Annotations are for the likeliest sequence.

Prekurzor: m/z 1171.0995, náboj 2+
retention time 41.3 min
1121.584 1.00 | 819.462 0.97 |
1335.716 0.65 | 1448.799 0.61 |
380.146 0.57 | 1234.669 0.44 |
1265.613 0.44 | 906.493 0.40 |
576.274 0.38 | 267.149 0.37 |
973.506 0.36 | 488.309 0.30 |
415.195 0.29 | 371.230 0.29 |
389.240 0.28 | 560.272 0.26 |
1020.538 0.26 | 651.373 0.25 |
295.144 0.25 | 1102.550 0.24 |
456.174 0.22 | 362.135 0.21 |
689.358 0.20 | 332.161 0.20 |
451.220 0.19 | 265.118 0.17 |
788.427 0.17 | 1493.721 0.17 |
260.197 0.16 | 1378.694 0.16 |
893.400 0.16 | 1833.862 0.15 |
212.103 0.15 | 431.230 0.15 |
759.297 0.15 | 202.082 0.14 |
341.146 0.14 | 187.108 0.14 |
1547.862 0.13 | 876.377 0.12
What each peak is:
| m/z | ion |
|---|---|
| 260.20 | y2 |
| 389.24 | y3 |
| 488.31 | y4 |
| 651.37 | y5 |
| 819.46 | y7 |
| 906.49 | y8 |
| 1020.54 | y9 |
| 1121.58 | y10 |
| 1234.67 | y11 |
| 1335.72 | y12 |
| 1448.80 | y13 |
| 1547.86 | y14 |
| 265.12 | b2 |
| 380.15 | b3 |
| 893.40 | b8 |
| 371.23 | y3-H2O |
| 362.14 | b3-H2O |
| 876.38 | b8-NH3 |
| 202.08 | int NS |
| 332.16 | int PAY |
| 415.20 | int VNSN |
| 431.23 | int PAYV |
| 560.27 | int PAYVE |
Proposed peptide: YTDVNSNVLTITNSPAYVELK
Conf.: 99%
Modifications: none; Theoretical neutral mass: 2340.1849 Da; Intensity explained: 67%; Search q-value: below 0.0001; Protein: YD repeat protein (Fjoh_0606, A5FMC0); Position in protein: 164-184; Protein's organism: Flavobacterium johnsoniae; Order not shown by the fragments: Y1-T2, V4-N7, P15-A16, L20-K21

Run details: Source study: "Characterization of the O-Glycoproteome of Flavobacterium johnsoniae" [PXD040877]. Sample from Flavobacterium johnsoniae UW101. Experimental condition: strain: UW101; extract: SDS-PAGE gel bands, trypsin digest. The proteins had been digested by trypsin. The data come from Orbitrap Fusion Lumos.